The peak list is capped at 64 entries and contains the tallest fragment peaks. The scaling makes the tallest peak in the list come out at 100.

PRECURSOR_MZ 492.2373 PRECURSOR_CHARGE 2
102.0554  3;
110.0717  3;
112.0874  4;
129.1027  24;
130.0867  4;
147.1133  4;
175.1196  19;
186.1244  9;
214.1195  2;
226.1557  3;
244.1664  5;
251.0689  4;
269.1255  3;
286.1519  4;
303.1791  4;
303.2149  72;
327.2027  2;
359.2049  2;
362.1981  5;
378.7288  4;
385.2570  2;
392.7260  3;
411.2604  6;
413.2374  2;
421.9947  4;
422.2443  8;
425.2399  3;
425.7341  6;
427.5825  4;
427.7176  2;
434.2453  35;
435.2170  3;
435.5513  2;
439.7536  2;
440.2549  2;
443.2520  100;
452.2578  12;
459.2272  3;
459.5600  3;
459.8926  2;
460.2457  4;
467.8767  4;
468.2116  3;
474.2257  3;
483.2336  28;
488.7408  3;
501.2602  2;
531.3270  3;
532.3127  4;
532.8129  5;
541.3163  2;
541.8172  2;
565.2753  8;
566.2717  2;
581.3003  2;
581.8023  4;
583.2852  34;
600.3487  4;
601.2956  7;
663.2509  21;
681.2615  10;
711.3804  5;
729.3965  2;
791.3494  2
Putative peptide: no reliable match

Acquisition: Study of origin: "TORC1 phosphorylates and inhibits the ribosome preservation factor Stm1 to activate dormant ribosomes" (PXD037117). Species listed for the study: Saccharomyces cerevisiae and Homo sapiens. The sample: extract: phosphopeptides (Fe(III)-IMAC enrichment). Source instrument: Orbitrap Fusion Lumos.